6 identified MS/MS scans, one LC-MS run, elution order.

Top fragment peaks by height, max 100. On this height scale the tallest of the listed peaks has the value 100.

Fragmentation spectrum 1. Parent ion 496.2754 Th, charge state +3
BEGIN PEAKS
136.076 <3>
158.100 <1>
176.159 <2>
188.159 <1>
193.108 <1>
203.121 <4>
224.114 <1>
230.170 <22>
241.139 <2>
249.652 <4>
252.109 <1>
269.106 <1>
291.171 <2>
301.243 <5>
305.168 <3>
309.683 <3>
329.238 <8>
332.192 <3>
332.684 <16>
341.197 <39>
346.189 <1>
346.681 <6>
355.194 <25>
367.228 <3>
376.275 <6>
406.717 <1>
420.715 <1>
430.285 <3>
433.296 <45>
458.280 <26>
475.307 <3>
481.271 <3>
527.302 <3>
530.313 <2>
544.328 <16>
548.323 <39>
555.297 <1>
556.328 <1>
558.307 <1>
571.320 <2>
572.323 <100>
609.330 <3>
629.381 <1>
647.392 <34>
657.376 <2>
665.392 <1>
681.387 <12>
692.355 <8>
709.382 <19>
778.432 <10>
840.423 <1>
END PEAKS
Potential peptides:
1) [TMT6plex]-VENHMVDGK[TMT6plex] (high)
Molecular formula: C58[13C]8H109N15[15N]2O19S; Calculated mass: 1485.8015 Da; Precursor error: +1.9 ppm; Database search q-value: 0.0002; Residues the ladder does not order: none
Annotation: b3 (572.323) | y2 (433.296) | y3 (548.323) | y4 (647.392) | b2 (458.280) | b4^2+ (355.194) | tag ion (230.170) | b4 (709.382) | a3 (544.328) | a4 (681.387) | y5 (778.432) | b4-17 (692.355) | b1 (329.238) | b4-17^2+ (346.681) | y1 (376.275) | a1 (301.243) | a2 (430.285) | y3-18 (530.313) | y4-18 (629.381) | b4-18^2+ (346.189) | b5^2+ (420.715) | int(HM) (269.106) | b5 (840.423) | int(NH-28) (224.114) | int(NH) (252.109) | b3-17 (555.297)

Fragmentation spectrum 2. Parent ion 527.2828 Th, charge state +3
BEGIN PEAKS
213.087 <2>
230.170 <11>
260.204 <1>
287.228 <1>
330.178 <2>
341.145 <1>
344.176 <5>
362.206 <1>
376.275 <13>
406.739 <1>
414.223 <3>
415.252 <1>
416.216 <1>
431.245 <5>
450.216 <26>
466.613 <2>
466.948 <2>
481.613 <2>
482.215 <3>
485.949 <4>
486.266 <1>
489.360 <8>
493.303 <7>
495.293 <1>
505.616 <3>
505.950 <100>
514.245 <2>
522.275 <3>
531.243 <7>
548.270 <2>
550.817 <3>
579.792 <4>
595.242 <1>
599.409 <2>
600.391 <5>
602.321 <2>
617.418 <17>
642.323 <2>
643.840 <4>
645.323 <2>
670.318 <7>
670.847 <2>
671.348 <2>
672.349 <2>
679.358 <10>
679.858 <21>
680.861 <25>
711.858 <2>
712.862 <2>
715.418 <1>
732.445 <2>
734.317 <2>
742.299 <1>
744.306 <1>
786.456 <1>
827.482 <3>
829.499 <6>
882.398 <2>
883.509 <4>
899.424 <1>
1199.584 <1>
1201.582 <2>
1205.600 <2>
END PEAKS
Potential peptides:
1) [+229.1629]-M[+15.9949]CDRPDQLK[+229.1629] (fairly high)
Annotation: p-64^3+ (505.950) | y3 (617.418) | y1 (376.275) | tag ion (230.170) | y2 (489.360) | y6^2+ (493.303) | b3-64 (531.243) | y5 (829.499) | y3-17 (600.391) | b6^2+ (482.215) | y7^2+ (550.817) | y4 (732.445) | y8^2+ (602.321) | b4-17 (734.317) | y3-18 (599.409) | int(PDQ) (341.145) | b3 (595.242) | y5^2+ (415.252) | y4-17 (715.418) | b6-64 (899.424) | y5-17^2+ (406.739) | b2-64 (416.216)

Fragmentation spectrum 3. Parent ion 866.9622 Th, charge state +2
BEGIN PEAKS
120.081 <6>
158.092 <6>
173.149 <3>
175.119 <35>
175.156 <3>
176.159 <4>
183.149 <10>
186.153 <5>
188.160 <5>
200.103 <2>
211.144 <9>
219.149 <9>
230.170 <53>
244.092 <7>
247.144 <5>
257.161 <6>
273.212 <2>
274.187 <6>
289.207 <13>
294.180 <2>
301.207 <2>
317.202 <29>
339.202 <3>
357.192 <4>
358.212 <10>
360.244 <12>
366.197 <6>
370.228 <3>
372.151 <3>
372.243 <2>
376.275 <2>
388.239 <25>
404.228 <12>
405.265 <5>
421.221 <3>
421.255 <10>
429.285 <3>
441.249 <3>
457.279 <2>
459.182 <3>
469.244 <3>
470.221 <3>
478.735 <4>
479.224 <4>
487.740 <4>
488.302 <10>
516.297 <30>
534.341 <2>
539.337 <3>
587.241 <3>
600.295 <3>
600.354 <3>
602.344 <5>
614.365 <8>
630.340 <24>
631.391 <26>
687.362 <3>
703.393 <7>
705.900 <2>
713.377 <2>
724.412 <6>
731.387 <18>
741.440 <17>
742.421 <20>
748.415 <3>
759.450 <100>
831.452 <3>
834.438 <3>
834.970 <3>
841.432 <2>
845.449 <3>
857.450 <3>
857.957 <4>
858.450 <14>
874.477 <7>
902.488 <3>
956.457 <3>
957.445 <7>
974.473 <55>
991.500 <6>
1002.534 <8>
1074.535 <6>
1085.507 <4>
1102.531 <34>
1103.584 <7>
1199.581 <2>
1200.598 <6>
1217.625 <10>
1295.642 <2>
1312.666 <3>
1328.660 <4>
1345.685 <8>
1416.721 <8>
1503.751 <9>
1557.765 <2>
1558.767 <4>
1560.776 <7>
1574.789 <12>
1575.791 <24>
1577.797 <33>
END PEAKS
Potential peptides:
1) [TMT6plex]-SAQNTQDQPIFVR (high)
Molecular formula: C72[13C]4H122N21[15N]O24; Calculated mass: 1731.9107 Da; Precursor error: -0.5 ppm; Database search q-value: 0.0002; Residues the ladder does not order: none
Annotation: y6 (759.450) | b7 (974.473) | tag ion (230.170) | y1 (175.119) | b8 (1102.531) | b3 (516.297) | b1 (317.202) | y5 (631.391) | b2 (388.239) | b4 (630.340) | y6-17 (742.421) | b5 (731.387) | p-17^2+ (858.450) | a1 (289.207) | y3-17 (404.228) | a2 (360.244) | y10 (1217.625) | int(PIF) (358.212) | a3 (488.302) | y3 (421.255) | int(PI-28) (183.149) | int(PI) (211.144) | int(FV-28) (219.149) | y8 (1002.534) | y5-17 (614.365) | y12 (1416.721) | y11 (1345.685) | int(QD) (244.092) | a5 (703.393) | y7 (874.477) | b7-17 (957.445) | y9 (1103.584) | y2 (274.187) | a8 (1074.535) | y1-17 (158.092) | F immonium (120.081) | y2-17 (257.161) | y10-17 (1200.598) | a4 (602.344) | int(FV) (247.144) | b8-17 (1085.507) | y11-17 (1328.660) | p-18^2+ (857.957) | b10 (1312.666) | int(QPI) (339.202) | b7-18 (956.457) | y7-17 (857.450) | int(NTQD) (459.182) | b2-18 (370.228) | int(QDQ) (372.151) | y4 (534.341) | b10-17 (1295.642) | b6-18 (841.432) | int(PIFV) (457.279) | b5-18 (713.377) | b9 (1199.581) | int(AQ) (200.103)

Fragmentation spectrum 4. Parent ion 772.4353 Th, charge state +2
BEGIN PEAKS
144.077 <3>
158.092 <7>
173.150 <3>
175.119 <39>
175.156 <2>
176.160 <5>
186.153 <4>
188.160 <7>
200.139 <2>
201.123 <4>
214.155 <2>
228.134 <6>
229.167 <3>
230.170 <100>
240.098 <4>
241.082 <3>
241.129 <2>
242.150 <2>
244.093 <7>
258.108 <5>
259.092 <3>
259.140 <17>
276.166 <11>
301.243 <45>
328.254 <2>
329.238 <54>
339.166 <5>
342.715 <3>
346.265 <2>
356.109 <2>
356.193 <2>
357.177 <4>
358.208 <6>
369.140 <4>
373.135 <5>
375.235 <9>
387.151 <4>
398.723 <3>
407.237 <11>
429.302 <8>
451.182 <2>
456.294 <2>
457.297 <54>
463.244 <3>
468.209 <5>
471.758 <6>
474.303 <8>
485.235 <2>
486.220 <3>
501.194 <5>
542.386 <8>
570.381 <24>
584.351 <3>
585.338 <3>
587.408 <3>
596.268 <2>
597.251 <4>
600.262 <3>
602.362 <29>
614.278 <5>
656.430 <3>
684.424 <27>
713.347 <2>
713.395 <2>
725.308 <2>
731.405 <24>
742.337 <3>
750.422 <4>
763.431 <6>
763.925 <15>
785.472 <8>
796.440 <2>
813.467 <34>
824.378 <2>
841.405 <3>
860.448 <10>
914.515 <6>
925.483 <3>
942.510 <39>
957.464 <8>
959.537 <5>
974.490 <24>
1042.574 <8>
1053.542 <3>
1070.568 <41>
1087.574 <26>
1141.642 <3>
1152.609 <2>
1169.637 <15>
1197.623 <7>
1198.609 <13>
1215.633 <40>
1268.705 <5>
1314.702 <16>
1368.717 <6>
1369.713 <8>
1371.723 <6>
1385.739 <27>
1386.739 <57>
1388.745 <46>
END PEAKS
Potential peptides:
1) [TMT6plex]-VQLNEEQVVTR (high)
Molecular formula: C63[13C]4H115N18[15N]O22; Calculated mass: 1542.8569 Da; Precursor error: -0.5 ppm; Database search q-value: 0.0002; Residues the ladder does not order: none
Annotation: tag ion (230.170) | b2 (457.297) | b1 (329.238) | a1 (301.243) | b7 (1070.568) | y10 (1215.633) | y1 (175.119) | b6 (942.510) | b5 (813.467) | y5 (602.362) | b4 (684.424) | y9 (1087.574) | b3 (570.381) | y6 (731.405) | y8 (974.490) | y2-17 (259.140) | b8 (1169.637) | p-17^2+ (763.925) | y10-17 (1198.609) | y2 (276.166) | y7 (860.448) | y3 (375.235) | a3 (542.386) | a7 (1042.574) | y4 (474.303) | y8-17 (957.464) | a5 (785.472) | a2 (429.302) | y10-18 (1197.623) | int(NE) (244.093) | y1-17 (158.092) | a6 (914.515) | int(LN) (228.134) | y3-17 (358.208) | p-18^2+ (763.431) | int(NEEQ) (501.194) | int(EQ) (258.108) | b9 (1268.705) | int(LNE-18) (339.166) | int(NEE) (373.135) | int(LNE) (357.177) | int(VT) (201.123) | int(EEQ-18) (369.140) | int(EEQ) (387.151) | int(EQ-18) (240.098) | int(LNEE) (486.220) | b7-17 (1053.542) | int(EE-18) (241.082) | a4 (656.430) | a8 (1141.642) | int(EE) (259.092) | y5-17 (585.338) | y5-18 (584.351) | b6-17 (925.483) | int(LN-28) (200.139) | int(QLNE) (485.235) | b8-17 (1152.609) | int(QL-28) (214.155) | y6-18 (713.395) | int(QL) (242.150) | int(QLN) (356.193) | b5-17 (796.440) | y4-18 (456.294)

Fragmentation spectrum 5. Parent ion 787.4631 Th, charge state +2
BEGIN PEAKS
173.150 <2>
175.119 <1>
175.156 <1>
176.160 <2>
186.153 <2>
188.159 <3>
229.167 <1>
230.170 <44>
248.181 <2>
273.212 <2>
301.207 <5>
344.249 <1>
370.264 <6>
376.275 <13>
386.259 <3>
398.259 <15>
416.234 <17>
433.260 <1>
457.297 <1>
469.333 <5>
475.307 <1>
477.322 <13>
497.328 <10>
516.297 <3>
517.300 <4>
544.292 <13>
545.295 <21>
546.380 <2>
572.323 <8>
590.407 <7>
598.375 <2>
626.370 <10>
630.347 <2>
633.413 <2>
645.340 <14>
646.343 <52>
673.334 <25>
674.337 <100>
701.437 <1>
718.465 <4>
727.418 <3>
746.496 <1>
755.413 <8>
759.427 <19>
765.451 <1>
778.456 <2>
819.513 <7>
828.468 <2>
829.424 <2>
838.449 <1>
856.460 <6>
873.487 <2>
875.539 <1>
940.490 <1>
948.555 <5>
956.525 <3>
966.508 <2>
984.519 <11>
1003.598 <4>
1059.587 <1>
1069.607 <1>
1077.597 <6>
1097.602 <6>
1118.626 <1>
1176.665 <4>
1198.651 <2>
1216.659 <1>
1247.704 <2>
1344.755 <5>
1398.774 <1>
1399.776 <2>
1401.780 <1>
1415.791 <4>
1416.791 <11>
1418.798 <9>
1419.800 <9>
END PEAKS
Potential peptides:
1) [TMT6plex]-PAVEETQITK[TMT6plex] (high)
Molecular formula: C64[13C]8H122N14[15N]2O22; Calculated mass: 1572.9129 Da; Precursor error: -0.8 ppm; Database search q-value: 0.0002; Residues the ladder does not order: none
Annotation: tag ion (230.170) | b2 (398.259) | y1 (376.275) | y2 (477.322) | b7 (984.519) | b3 (497.328) | b4 (626.370) | b5 (755.413) | y5 (819.513) | y3 (590.407) | y7 (1077.597) | b8 (1097.602) | b6 (856.460) | a2 (370.264) | y6 (948.555) | a3 (469.333) | y4 (718.465) | y8 (1176.665) | a7 (956.525) | a5 (727.418) | b9 (1198.651) | b7-18 (966.508) | a4 (598.375) | a6 (828.468) | p-18^2+ (778.456) | y9 (1247.704) | b6-18 (838.449) | y7-18 (1059.587) | y4-17 (701.437) | a8 (1069.607)

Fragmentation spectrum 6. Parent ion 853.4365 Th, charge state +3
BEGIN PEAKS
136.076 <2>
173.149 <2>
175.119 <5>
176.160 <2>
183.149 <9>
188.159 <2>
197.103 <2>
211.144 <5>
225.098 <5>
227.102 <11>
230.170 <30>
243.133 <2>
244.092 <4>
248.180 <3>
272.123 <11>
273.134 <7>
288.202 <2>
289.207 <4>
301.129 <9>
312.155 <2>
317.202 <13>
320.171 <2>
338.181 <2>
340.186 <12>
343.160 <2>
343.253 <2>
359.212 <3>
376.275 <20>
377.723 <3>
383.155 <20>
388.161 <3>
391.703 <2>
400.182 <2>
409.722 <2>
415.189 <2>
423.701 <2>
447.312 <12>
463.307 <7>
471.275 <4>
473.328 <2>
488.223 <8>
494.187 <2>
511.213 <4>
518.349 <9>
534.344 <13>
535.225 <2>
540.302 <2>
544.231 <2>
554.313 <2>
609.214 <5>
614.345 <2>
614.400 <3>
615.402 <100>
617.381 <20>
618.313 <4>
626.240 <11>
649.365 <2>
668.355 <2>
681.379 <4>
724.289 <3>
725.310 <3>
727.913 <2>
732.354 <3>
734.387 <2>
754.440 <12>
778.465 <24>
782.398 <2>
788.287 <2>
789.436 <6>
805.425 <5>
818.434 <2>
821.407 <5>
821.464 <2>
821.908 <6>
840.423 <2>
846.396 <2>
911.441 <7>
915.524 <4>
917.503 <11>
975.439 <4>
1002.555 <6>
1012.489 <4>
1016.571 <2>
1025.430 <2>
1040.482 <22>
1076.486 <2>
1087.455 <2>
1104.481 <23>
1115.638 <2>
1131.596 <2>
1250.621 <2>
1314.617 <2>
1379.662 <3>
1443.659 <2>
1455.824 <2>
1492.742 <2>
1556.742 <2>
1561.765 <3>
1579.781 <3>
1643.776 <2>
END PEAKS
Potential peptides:
1) [TMT6plex]-SPGM[Oxidation]NNEEPIELSHYPAAK[TMT6plex] (high)
Molecular formula: C106[13C]8H178N26[15N]2O36S; Calculated mass: 2557.2888 Da; Precursor error: -0.5 ppm; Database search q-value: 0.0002; Residues the ladder does not order: P2-G3, P9-I10
Annotation: y4 (615.402) | tag ion (230.170) | y5 (778.465) | b8 (1104.481) | b8-64 (1040.482) | y1 (376.275) | b1 (317.202) | y2 (447.312) | int(EPI) (340.186) | y3 (518.349) | b7-64 (911.441) | y7 (1002.555) | y6 (915.524) | a1 (289.207) | b7 (975.439) | b4 (618.313) | b3 (471.275) | b5 (732.354) | b11-64 (1379.662) | int(SHY) (388.161) | b13-64 (1579.781) | int(LSH) (338.181) | b10-64 (1250.621) | int(PIELS) (540.302) | b6 (846.396) | a8 (1076.486) | Y immonium (136.076) | b6-64 (782.398) | y8 (1115.638) | b13 (1643.776) | b11 (1443.659) | b5-64 (668.355) | b12-64 (1492.742) | b10 (1314.617) | b12 (1556.742) | b4-64 (554.313) | b8-17 (1087.455) | int(LSH-18) (320.171) | y11^2+ (727.913)

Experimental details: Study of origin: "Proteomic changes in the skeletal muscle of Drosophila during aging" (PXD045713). The material is from Drosophila melanogaster. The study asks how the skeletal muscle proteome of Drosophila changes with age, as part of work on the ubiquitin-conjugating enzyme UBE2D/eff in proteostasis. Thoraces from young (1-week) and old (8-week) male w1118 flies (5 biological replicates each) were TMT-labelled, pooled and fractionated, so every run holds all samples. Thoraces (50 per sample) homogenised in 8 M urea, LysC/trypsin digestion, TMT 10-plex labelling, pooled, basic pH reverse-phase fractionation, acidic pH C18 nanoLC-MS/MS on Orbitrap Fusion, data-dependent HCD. The digest was prepared with trypsin. Instrument used: Orbitrap Fusion. Fragmentation used: HCD.